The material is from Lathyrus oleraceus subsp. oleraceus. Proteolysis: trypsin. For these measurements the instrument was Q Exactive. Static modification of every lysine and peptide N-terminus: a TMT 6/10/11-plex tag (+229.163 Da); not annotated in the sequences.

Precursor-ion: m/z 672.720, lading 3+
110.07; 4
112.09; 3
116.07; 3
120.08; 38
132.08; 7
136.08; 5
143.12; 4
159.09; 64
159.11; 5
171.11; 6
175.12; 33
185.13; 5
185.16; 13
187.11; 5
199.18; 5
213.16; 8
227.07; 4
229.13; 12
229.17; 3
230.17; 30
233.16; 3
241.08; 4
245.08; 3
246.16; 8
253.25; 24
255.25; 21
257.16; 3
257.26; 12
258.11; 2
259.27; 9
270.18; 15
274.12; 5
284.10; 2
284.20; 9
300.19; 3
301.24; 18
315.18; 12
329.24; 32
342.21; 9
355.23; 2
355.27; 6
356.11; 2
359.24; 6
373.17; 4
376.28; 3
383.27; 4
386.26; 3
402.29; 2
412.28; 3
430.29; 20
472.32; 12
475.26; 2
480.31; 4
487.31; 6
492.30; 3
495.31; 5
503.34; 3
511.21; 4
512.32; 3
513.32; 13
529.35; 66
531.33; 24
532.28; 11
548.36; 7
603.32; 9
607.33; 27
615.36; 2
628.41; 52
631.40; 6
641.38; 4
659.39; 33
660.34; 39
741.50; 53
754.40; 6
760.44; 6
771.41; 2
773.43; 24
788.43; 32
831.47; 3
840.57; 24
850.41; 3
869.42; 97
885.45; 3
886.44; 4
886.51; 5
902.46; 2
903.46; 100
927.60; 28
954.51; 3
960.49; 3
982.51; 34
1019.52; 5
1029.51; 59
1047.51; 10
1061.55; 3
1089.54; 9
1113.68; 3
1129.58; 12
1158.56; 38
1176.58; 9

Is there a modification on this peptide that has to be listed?
The answer is no.

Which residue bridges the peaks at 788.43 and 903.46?
The gap equals 115.03 and corresponds to aspartate (D), which has a residue mass of 115.03.

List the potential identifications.
VTTQEDWSVLVGIIAR 0.99

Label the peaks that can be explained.
Imm-R-NH3 112.09, internal GI-CO 143.12, Imm-W 159.09, internal SV-CO 159.11, internal GI 171.11, y1 175.12, internal IA 185.13, internal VL-CO 185.16, internal SV 187.11, internal VL 213.16, internal ED-H2O 227.07, y2-NH3 229.13, whole tag 230.17, internal ED 245.08, y2 246.16, internal QE 258.11, internal LVG 270.18, internal WS 274.12, internal GII 284.20, internal SVL 300.19, a1 301.24, b1 329.24, y3-NH3 342.21, internal GIIA 355.23, y3 359.24, internal LVGI 383.27, a2 402.29, b2-H2O 412.28, b2 430.29, y4 472.32, a3 503.34, y5-NH3 512.32, b3-H2O 513.32, y5 529.35, b3 531.33, y6 628.41, a4 631.40, b4-H2O 641.38, b4 659.39, y7 741.50, a5 760.44, b5-NH3 771.41, b5 788.43, y8 840.57, b6-H2O 885.45, b6-NH3 886.44, b6 903.46, y9 927.60, a7 1061.55, b7 1089.54, y10 1113.68, b8-H2O 1158.56, b8 1176.58

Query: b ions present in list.
b1, b2, b3, b4, b5, b6, b7 and b8.

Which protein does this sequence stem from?
Reticulon-like protein (KIW84_024830, A0A9D5B868, Pisum sativum), residues 150 to 165.

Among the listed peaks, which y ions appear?
y1, y2, y3, y4, y5, y6, y7, y8, y9 and y10.